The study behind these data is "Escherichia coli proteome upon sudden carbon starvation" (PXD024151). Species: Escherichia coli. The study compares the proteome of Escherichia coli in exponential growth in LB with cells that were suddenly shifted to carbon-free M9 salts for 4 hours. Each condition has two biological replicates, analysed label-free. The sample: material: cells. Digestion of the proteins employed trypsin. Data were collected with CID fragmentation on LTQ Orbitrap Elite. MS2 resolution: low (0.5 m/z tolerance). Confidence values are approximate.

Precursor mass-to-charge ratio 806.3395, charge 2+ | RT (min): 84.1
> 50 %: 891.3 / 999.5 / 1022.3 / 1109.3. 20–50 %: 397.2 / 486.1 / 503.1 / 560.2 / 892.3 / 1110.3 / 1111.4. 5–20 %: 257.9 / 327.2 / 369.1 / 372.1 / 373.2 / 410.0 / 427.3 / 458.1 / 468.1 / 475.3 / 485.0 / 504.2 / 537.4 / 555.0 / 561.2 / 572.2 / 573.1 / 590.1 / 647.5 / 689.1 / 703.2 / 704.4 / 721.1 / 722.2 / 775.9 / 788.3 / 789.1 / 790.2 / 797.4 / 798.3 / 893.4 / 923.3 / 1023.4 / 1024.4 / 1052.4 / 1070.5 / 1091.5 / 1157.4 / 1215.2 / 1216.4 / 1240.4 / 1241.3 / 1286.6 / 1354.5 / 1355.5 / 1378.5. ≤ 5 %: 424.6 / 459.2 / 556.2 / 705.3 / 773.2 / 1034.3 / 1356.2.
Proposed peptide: SGINMSMSDEYYSK
Chance of being right: 99%
Precursor error: +3.2 ppm
Matched intensity: 69%
Protein match: Periplasmic beta-glucosidase (bglX, P33363)
Order not fixed by the main ion series: S1-I3, S8-D9, S13-K14
Peak assignments:
- b3, 257.9
- b4, 372.1
- y3, 397.2
- b5-H2O, 485.0
- b5-NH3, 486.1
- b5, 503.1
- b5 isotope, 504.2
- y9^2+, 555.0
- y4, 560.2
- y4 isotope, 561.2
- b6-H2O, 572.2
- b6, 590.1
- y5, 689.1
- b7-H2O, 703.2
- b7-H2O isotope, 704.4
- b7, 721.1
- b7 isotope, 722.2
- parent-H2O^2+, 797.4
- y7, 891.3
- y7 isotope, 892.3
- b9, 923.3
- y8, 1022.3
- y8 isotope, 1023.4
- b10-H2O, 1034.3
- b10, 1052.4
- y9, 1109.3
- y9 isotope, 1110.3
- y10, 1240.4
- y10 isotope, 1241.3
- y11, 1354.5
- y11 isotope, 1355.5
- b12, 1378.5